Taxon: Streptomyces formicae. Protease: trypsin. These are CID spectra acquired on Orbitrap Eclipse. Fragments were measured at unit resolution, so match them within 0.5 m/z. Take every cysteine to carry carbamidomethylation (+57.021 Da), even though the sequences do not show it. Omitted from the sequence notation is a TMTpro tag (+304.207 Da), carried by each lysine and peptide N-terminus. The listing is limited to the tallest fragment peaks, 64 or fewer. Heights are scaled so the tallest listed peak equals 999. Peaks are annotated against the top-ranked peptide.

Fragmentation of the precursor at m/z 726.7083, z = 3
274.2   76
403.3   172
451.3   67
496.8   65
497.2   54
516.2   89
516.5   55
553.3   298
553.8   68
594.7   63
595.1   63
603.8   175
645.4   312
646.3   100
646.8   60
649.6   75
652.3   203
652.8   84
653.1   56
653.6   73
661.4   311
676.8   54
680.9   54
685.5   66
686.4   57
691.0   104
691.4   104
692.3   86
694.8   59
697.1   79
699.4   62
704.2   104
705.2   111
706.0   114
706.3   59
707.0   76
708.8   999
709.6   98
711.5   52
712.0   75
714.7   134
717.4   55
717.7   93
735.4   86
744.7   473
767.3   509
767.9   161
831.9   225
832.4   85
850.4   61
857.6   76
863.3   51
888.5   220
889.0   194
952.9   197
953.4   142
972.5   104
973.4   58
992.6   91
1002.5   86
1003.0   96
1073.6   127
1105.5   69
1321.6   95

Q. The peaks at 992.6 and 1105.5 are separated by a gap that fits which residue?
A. gap=112.9; residue=leucine or isoleucine (L/I); residue mass=113.1

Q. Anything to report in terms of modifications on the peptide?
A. No, there is none to report.

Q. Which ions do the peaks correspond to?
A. {"274.2": "y2", "403.3": "y3", "516.2": "y4", "645.4": "y5", "744.7": "y6", "857.6": "y7", "972.5": "y8", "1073.6": "y9", "863.3": "b6", "992.6": "b7", "1105.5": "b8", "553.3": "b8 2+", "603.8": "b9 2+", "1321.6": "b10", "661.4": "b10 2+", "717.7": "b11 2+", "767.3": "b12 2+", "831.9": "b13 2+", "888.5": "b14 2+", "952.9": "b15 2+", "1003.0": "b16 2+", "649.6": "y11-H2O 2+", "595.1": "b9-H2O 2+", "652.3": "b10-H2O 2+", "708.8": "b11-H2O 2+", "646.3": "y5 13C", "973.4": "y8 13C"}

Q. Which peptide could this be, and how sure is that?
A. ADAGDEELTDLVELEVR (prob. 99%)

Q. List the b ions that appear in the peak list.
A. b6, b7, b8, b9, b10, b11, b12, b13, b14, b15 and b16.